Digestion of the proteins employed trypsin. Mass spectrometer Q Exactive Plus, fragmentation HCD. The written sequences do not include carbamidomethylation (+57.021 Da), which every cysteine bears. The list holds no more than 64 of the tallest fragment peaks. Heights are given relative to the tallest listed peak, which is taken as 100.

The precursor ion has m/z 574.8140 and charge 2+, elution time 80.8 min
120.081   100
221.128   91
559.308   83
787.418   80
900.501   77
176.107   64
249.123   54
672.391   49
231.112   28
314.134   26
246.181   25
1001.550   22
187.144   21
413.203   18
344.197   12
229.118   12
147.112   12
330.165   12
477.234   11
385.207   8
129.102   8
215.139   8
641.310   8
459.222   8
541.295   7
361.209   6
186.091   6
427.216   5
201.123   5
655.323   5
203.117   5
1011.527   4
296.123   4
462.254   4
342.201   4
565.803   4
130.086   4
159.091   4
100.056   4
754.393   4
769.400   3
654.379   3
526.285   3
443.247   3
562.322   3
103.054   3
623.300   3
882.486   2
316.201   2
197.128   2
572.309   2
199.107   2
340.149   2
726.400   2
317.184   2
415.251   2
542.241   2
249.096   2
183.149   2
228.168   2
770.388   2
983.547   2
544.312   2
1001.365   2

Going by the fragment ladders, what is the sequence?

Precursor m/z 574.8140, charge 2+, neutral mass 1147.613 Da.

y ions in order from the C-terminus, measured from water plus a proton (19.018):
y1 147.112: +128.094 = K
y2 246.181: +99.069 = V
y3 361.209: +115.028 = D
y4 462.254: +101.045 = T
y5 559.308: +97.054 = P
y6 672.391: +113.083 = L/I
y7 787.418: +115.027 = D
y8 900.501: +113.083 = L/I
y9 1001.550: +101.049 = T
Remainder from the last y ion to MH+: 147.07 = F

From a start of one proton (1.007), the b ions read from the N-terminal end:
b2 249.123: +248.116 = a gap that could be F + T
b4 477.234: +228.111 = a gap that could be D + L/I, or E + V, or M + P

Calculated mass 1147.612 Da; matched peptide FTIDLPTDVK. Telling L from I takes more than these masses.

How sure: 99%
Fragment assignments: 120.081 = imm F | 129.102 = y1-18 | 130.086 = y1-17 | 147.112 = y1 | 187.144 = TI-28 internal | 197.128 = TI-18 internal | 199.107 = PT internal | 201.123 = ID-28 internal | 215.139 = TI internal | 221.128 = a2 | 228.168 = y2-18 | 229.118 = ID internal | 231.112 = b2-18 | 246.181 = y2 | 249.123 = b2 | 296.123 = PTD-18 internal | 314.134 = PTD internal | 330.165 = TID internal | 342.201 = IDL internal | 344.197 = b3-18 | 361.209 = y3 | 385.207 = y7-18(2+) | 413.203 = PTDV internal | 427.216 = DLPT internal | 443.247 = TIDL internal | 459.222 = b4-18 | 462.254 = y4 | 477.234 = b4 | 541.295 = y5-18 | 559.308 = y5 | 565.803 = precursor-18(2+) | 572.309 = b5-18 | 654.379 = y6-18 | 672.391 = y6 | 769.400 = y7-18 | 770.388 = y7-17 | 787.418 = y7 | 882.486 = y8-18 | 900.501 = y8 | 983.547 = y9-18 | 1001.550 = y9